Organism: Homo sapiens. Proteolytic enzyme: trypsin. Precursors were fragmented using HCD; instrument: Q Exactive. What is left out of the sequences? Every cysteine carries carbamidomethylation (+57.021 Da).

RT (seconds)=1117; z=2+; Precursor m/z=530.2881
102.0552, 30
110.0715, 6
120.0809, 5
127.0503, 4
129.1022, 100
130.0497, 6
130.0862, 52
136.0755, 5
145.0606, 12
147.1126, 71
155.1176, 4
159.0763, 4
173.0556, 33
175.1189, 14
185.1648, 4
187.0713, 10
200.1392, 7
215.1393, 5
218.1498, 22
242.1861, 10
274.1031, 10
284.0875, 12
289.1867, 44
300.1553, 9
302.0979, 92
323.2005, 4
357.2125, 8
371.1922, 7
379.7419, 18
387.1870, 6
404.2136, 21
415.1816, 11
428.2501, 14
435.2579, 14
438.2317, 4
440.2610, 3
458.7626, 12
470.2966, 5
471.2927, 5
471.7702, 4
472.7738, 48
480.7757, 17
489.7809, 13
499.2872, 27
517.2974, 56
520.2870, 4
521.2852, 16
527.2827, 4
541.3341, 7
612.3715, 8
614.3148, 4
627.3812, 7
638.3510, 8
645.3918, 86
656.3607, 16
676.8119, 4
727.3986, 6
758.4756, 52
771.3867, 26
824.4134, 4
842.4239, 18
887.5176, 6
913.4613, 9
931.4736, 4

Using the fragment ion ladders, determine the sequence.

The precursor's neutral mass is 1058.562 Da, given m/z 530.2881 and charge 2+.

The y series is read from the C-terminus and starts from water plus a proton (19.018):
y1 147.1126: +128.0948 = K
y2 218.1498: +71.0372 = A
y3 289.1867: +71.0369 = A
y4 404.2136: +115.0269 = D
y5 517.2974: +113.0838 = L/I
y6 645.3918: +128.0944 = K
y7 758.4756: +113.0838 = L/I
y8 887.5176: +129.0420 = E
MH+ - last y ion: 172.05 = a gap, perhaps D + G

Beginning at a proton (1.007), read the b ions from the N-terminus:
b2 173.0556: +172.0483 = a gap, perhaps D + G
b3 302.0979: +129.0423 = E
b4 415.1816: +113.0837 = L/I
b6 656.3607: +241.1791 = a gap, perhaps K + L/I
b7 771.3867: +115.0260 = D
b8 842.4239: +71.0372 = A
b9 913.4613: +71.0374 = A
Delta mass, final b ion to full peptide (MH+ minus water): 128.10 = K

Together the steps give (172.0483 Da)ELKLDAAK, with each open stretch written as its mass. L = Leu or Ile.

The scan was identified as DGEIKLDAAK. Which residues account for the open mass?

172.0483: DG, 172.048 by calculation
Calculated mass 1058.561 Da; observed 1058.562 Da.

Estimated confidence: 0.99
Peak annotations: 129.10 = y1-18, 302.10 = b3, 645.39 = y6, 147.11 = y1, 517.30 = y5, 130.09 = y1-17, 758.48 = y7, 472.77 = y9(2+), 289.19 = y3, 173.06 = b2, 102.06 = E immonium, 499.29 = y5-18, 771.39 = b7, 218.15 = y2, 404.21 = y4, 379.74 = y7(2+), 842.42 = b8, 521.29 = precursor-18(2+), 656.36 = b6, 435.26 = y8-18(2+), 428.25 = internal GEIK, 284.09 = b3-18, 145.06 = a2, 415.18 = b4, 274.10 = a3, 242.19 = internal IK, 187.07 = internal GE, 913.46 = b9, 300.16 = internal GEI, 638.35 = b6-18, 357.21 = internal KLD, 627.38 = y6-18, 371.19 = internal LDAA, 200.14 = y2-18, 887.52 = y8, 387.19 = y4-17, 470.30 = internal IKLD, 159.08 = internal GE-28, 323.20 = y6(2+), 824.41 = b8-18